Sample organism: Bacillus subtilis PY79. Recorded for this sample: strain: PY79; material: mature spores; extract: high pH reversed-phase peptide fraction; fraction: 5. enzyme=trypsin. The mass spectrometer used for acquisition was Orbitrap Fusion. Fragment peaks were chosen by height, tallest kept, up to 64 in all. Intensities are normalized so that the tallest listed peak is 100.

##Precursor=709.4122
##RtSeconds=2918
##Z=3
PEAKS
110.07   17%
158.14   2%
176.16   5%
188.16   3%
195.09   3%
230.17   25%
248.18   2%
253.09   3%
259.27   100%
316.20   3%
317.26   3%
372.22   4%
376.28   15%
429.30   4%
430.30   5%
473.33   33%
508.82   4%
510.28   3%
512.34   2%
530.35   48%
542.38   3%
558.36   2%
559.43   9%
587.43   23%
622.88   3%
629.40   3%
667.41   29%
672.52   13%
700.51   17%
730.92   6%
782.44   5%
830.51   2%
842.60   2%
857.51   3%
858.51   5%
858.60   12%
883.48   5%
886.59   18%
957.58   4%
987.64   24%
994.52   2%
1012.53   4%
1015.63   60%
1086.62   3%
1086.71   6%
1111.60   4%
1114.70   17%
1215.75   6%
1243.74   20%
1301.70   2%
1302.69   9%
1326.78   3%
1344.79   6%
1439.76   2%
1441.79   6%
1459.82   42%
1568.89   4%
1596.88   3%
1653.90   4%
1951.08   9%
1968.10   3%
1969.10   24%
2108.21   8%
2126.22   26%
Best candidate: (tmt)-K(tmt)IWEVETDHGPK(tmt)
Probability correct: 99%
Could also be: nothing close
Chemical formula: C89[13C]12H159N20[15N]3O26; Precursor mass error: +0.4 ppm; Matched intensity: 68%; Cleavages seen: 11 of 11; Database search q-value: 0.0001; Neutral mass: 2125.215 Da; Order not fixed by the main ion series: none
Fragment matches: 376.28 [y1] | 473.33 [y2] | 530.35 [y3] | 667.41 [y4] | 782.44 [y5] | 883.48 [y6] | 1012.53 [y7] | 1111.60 [y8] | 587.43 [b1] | 700.51 [b2] | 886.59 [b3] | 1015.63 [b4] | 1114.70 [b5] | 1243.74 [b6] | 1344.79 [b7] | 1459.82 [b8] | 1596.88 [b9] | 1653.90 [b10] | 512.34 [y3-H2O] | 994.52 [y7-H2O] | 1326.78 [b7-H2O] | 559.43 [a1] | 672.52 [a2] | 858.60 [a3] | 987.64 [a4] | 1086.71 [a5] | 1215.75 [a6] | 1568.89 [a9] | 2126.22 [parent] | 195.09 [HG internal] | 253.09 [DH internal] | 110.07 [H immonium] | 230.17 [tag ion]